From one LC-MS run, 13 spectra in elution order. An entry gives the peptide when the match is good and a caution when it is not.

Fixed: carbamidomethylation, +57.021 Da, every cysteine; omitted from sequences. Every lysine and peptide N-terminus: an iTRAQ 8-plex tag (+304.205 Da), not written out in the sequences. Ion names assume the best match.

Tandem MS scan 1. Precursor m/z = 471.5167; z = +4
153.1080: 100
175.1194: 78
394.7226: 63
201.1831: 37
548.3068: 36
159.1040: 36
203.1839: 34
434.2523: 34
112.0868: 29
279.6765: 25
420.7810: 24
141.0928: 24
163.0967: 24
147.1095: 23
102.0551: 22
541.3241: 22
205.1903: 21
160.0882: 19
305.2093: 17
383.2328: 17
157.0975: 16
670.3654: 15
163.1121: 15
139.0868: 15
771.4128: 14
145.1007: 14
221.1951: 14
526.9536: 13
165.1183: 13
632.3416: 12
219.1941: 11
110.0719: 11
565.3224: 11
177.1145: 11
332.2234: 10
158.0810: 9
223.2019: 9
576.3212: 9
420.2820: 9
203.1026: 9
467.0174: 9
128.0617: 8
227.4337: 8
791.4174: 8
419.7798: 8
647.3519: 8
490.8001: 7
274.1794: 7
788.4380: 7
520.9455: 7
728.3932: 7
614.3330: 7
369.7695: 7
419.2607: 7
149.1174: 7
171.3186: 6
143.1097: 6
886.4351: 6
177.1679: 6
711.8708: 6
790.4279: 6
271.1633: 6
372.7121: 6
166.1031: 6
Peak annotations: Imm-E 102.0551, Imm-R-NH3 112.0868, y1 175.1194, y4-NH3 2+ 271.1633, y4 2+ 279.6765, y6 2+ 394.7226, b1 434.2523, precursor-H2O 4+ 467.0174, b3 2+ 490.8001, y4-NH3 541.3241, b2 548.3068, y5-NH3 670.3654, b7-NH3 2+ 711.8708, y6-NH3 771.4128, y6 788.4380, y7-NH3 886.4351
Peptide: ENKDTENLRR
Confidence in the match: 80%

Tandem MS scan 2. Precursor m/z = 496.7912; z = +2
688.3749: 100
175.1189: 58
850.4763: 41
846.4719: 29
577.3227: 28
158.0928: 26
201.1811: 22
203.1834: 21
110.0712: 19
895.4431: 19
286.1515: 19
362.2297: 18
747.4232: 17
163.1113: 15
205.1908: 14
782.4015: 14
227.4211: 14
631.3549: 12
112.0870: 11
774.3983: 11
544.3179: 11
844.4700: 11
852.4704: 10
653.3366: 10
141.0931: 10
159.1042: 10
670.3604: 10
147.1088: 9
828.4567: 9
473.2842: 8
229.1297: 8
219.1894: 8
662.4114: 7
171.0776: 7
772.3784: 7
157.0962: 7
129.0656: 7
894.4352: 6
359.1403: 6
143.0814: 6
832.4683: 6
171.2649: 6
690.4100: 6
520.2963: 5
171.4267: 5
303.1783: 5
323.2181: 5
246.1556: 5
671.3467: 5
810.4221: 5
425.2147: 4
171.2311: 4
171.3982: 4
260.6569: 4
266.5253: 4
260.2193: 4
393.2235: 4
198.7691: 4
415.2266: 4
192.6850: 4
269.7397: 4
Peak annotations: Imm-R-NH3 112.0870, y1-NH3 158.0928, y1 175.1189, y2-NH3 229.1297, y2 246.1556, y3-NH3 286.1515, y3 303.1783, b1 362.2297, y5 473.2842, b3 520.2963, y6 544.3179, b4 577.3227, y7 631.3549, a5 662.4114, b5 690.4100, b6 747.4232
Peptide: GSAGLGAR
Confidence in the match: 90%

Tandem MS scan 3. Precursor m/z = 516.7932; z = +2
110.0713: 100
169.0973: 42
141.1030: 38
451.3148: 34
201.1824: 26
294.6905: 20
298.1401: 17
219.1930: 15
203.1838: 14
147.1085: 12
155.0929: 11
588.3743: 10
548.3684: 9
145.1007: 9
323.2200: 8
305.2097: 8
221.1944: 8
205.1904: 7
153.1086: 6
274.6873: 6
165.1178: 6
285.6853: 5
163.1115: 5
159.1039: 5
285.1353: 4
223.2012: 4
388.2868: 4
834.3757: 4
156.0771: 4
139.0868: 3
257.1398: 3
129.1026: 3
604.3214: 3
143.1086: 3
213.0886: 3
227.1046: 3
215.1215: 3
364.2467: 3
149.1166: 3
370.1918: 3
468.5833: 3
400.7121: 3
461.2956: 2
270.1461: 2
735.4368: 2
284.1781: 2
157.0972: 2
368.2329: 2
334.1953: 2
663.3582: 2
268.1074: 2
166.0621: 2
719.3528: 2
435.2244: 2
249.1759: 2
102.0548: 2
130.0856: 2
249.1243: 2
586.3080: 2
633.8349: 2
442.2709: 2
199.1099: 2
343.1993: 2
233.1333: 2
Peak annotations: -
Peptide: unknown

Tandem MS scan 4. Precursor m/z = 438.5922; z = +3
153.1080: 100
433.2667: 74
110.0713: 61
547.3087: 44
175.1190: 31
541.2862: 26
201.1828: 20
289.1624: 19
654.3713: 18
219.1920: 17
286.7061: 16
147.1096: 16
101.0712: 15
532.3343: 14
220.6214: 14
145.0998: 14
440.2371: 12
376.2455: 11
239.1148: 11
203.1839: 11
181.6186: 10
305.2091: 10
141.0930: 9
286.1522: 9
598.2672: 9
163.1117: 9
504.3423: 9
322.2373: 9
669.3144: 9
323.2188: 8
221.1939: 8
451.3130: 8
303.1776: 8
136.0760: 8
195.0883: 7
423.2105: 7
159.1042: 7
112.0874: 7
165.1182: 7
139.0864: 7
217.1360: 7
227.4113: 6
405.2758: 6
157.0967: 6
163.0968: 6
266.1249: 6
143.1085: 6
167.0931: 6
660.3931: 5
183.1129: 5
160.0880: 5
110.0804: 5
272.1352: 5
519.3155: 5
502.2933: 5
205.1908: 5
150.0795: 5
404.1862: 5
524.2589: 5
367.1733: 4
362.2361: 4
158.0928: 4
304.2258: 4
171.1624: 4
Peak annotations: Imm-Q 101.0712, Imm-H 110.0713, Imm-R-NH3 112.0874, y1-NH3 158.0928, y1 175.1190, y3 2+ 220.6214, y2-NH3 286.1522, y2 303.1776, int(THQ) 367.1733, a1 405.2758, y3-NH3 423.2105, b1 433.2667, y3 440.2371, a2 519.3155, y4-NH3 524.2589, y4 541.2862, b2 547.3087, y5 654.3713, b3 660.3931
Peptide: QNLLTHQR
Confidence in the match: 95%

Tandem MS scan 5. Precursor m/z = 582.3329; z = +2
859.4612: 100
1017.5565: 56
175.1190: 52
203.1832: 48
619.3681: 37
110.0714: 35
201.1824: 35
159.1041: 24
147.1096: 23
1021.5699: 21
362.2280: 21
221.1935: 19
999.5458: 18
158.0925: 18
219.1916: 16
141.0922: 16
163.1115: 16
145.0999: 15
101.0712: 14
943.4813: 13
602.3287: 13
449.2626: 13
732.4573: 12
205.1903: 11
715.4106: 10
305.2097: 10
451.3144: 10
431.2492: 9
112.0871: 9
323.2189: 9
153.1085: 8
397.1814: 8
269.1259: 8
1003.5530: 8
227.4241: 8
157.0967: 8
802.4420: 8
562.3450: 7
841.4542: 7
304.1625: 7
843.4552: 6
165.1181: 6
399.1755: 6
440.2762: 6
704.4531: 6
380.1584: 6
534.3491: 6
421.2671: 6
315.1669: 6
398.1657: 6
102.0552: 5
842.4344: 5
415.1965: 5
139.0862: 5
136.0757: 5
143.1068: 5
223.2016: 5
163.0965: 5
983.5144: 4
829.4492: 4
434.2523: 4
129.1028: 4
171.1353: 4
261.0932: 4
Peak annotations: Imm-Q 101.0712, Imm-E 102.0552, Imm-R-NH3 112.0871, y1-NH3 158.0925, y1 175.1190, y2 304.1625, b1 362.2280, y3-NH3 415.1965, a2 421.2671, b2-H2O 431.2492, b2 449.2626, a3 534.3491, b3 562.3450, y5 602.3287, b4 619.3681, y6 715.4106, b5 732.4573, y7 802.4420
Peptide: GSLGLQER
Confidence in the match: 95%

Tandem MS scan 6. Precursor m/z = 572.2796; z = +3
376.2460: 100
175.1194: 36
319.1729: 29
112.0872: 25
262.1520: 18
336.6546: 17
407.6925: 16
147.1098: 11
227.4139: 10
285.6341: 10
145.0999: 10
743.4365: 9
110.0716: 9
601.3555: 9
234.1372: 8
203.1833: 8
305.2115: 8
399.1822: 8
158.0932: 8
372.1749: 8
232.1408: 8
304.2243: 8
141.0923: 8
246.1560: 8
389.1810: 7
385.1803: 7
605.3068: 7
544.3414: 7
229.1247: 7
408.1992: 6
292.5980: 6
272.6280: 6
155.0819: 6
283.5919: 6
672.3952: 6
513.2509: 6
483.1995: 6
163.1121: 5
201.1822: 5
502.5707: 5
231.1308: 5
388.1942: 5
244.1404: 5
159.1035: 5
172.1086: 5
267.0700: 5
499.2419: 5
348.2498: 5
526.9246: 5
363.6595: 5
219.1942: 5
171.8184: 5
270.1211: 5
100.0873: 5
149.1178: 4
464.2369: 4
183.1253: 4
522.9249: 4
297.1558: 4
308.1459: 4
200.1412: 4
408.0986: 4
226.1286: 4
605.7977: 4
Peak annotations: -
Peptide: unassigned

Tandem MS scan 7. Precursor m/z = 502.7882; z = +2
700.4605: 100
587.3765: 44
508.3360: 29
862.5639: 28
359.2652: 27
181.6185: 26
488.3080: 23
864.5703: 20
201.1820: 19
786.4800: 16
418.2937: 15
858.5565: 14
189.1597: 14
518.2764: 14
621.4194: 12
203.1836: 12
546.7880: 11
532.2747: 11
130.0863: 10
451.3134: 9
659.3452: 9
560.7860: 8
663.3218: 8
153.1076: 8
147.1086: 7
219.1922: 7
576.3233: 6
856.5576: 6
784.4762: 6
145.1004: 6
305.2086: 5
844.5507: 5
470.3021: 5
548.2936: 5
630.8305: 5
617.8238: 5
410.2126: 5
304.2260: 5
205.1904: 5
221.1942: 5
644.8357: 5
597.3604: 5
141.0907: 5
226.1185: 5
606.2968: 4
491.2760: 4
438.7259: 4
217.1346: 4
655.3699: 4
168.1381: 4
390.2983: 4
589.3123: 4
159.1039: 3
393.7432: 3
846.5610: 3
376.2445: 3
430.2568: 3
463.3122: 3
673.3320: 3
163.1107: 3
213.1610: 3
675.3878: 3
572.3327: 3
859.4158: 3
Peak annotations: -
Peptide: not identified

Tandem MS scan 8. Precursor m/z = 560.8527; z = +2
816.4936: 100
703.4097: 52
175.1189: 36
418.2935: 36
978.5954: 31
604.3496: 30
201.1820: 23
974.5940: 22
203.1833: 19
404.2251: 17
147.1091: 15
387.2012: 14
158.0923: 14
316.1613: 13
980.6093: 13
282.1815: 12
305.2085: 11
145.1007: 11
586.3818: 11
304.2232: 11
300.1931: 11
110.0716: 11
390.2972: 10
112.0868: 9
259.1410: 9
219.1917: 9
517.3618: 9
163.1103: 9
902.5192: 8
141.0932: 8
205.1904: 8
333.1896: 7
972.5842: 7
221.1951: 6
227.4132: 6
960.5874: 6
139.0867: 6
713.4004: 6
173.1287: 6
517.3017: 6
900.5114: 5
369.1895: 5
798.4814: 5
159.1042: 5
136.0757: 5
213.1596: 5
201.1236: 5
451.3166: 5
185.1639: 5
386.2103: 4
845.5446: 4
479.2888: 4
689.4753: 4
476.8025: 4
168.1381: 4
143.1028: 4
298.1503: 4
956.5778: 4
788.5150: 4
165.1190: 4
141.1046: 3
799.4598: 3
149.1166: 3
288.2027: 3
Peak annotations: Imm-R-NH3 112.0868, y1-NH3 158.0923, y1 175.1189, y2-NH3 259.1410, int(VSI-H2O) 282.1815, int(VSI) 300.1931, y3-NH3 316.1613, y3 333.1896, y4-H2O 386.2103, y4-NH3 387.2012, a1 390.2972, y4 404.2251, b1 418.2935, y5 517.3017, b2 517.3618, b3-H2O 586.3818, y6 604.3496, y7 703.4097, b5 788.5150, b6 845.5446
Peptide: LVSIAGTR
Confidence in the match: 98%

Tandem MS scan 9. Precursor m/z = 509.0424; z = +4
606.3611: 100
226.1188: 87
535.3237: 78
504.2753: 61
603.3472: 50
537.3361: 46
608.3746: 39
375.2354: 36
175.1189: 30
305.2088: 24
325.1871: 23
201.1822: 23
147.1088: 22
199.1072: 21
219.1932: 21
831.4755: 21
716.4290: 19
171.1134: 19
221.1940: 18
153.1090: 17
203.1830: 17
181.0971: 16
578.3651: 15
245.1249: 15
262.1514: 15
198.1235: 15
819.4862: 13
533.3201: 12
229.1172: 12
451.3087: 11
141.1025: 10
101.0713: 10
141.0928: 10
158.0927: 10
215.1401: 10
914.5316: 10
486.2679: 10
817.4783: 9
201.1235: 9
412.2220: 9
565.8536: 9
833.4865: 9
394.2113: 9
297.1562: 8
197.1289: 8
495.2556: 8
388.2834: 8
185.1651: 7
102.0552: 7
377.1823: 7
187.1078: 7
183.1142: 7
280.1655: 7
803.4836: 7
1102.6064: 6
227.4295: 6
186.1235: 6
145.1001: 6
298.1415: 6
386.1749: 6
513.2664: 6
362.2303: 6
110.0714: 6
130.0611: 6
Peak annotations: -
Peptide: none found

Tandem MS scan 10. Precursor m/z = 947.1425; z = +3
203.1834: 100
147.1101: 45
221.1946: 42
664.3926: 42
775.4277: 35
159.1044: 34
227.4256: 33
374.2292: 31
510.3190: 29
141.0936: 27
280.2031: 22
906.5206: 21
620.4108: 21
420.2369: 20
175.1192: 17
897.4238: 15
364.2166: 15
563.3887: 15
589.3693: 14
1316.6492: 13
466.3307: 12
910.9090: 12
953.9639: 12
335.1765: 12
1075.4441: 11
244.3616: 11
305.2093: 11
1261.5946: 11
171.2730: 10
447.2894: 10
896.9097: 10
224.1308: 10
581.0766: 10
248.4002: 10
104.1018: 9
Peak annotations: -
Peptide: not identified

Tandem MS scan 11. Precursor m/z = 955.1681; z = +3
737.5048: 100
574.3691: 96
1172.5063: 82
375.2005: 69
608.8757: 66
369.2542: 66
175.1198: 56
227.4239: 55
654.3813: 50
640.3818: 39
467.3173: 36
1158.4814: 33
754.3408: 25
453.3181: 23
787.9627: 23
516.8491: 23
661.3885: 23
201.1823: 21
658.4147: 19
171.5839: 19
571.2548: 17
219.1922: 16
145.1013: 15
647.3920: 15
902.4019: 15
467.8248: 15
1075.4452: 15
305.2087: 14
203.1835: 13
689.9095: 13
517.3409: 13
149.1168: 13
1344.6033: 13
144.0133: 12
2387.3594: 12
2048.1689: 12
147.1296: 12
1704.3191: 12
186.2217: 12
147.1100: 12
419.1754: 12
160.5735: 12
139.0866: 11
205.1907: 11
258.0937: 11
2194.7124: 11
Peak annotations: y1 175.1198, cleaved tag 305.2087, b1 2+ 369.2542, y3 375.2005, b3 2+ 467.3173, b4 2+ 516.8491, int(PVVDC) 571.2548, b5 2+ 574.3691, b6 2+ 654.3813, b1 737.5048, y6 754.3408, y9 1158.4814, y11 1344.6033
Peptide: KPVVDCVISVPCFYTDAER
Confidence in the match: 99%

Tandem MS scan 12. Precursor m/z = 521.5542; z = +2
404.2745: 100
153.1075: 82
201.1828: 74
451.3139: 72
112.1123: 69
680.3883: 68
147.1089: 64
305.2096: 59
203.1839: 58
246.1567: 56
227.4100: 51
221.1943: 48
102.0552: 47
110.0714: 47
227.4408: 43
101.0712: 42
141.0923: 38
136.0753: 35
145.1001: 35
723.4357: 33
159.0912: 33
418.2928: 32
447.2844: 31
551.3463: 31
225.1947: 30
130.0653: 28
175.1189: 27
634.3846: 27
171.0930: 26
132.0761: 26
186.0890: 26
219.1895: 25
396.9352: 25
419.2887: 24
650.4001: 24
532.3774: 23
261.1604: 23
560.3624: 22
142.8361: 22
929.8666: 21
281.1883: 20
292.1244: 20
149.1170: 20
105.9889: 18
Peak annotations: -
Peptide: unassigned

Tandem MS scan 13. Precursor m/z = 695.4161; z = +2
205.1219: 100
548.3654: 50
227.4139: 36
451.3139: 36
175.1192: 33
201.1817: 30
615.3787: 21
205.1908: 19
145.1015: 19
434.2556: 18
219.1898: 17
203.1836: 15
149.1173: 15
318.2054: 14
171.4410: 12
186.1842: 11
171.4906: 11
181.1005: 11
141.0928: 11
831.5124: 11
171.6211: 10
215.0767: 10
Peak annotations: -
Peptide: unknown

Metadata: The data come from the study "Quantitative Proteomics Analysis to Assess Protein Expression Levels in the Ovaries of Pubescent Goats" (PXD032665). The origin of the sample is Capra hircus. Conditions of this sample: strain: Anhui white goat; material: ovary; itraq mix: prepubertal and pubertal ovaries. The proteins were cleaved with trypsin. Data acquired on Q Exactive HF.